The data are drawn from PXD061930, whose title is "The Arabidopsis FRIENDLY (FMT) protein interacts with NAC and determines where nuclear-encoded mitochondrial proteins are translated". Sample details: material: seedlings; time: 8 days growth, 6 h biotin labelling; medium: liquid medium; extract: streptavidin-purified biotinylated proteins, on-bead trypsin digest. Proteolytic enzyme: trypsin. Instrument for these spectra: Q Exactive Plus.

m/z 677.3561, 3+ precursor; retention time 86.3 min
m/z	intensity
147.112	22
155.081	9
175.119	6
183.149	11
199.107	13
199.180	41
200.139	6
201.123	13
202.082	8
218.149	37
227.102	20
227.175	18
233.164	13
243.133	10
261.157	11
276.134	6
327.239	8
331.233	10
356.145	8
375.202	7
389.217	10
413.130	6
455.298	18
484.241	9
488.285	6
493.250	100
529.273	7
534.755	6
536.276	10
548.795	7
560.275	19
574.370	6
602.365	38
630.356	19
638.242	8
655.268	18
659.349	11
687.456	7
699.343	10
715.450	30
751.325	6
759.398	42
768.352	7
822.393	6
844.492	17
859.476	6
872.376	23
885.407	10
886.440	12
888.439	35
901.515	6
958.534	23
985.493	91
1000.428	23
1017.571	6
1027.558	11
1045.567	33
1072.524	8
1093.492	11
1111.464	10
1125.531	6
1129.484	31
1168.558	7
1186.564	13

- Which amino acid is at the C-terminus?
  Residue: lysine (K).

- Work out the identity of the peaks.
  * 147.112 = y1
* 218.149 = y2
* 331.233 = y3
* 630.356 = y6
* 759.398 = y7
* 888.439 = y8
* 985.493 = y9
* 493.250 = y9²⁺
* 1072.524 = y10
* 1186.564 = y12
* 327.239 = b3
* 455.298 = b5
* 602.365 = b6
* 715.450 = b7
* 844.492 = b8
* 901.515 = b9
* 958.534 = b10
* 1045.567 = b11
* 200.139 = y2-H2O
* 201.123 = y2-NH3
* 484.241 = y9-H2O²⁺
* 1168.558 = y12-H2O
* 1027.558 = b11-H2O
* 574.370 = a6
* 687.456 = a7
* 1017.571 = a11
* 199.107 = internal-PE-CO
* 202.082 = internal-GGS
* 227.102 = internal-PE
* 233.164 = internal-FL-CO
* 243.133 = internal-LE
* 261.157 = internal-FL
* 276.134 = internal-GAF
* 356.145 = internal-PEE
* 375.202 = internal-VGAF
* 389.217 = internal-GAFL
* 655.268 = internal-PEENNA

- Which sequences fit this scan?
  KVVGAFLEGGSPEENNAIAK, probability 99%

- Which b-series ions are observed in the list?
  b3, b5, b6, b7, b8, b9, b10 and b11.

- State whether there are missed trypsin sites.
  1 (after K1).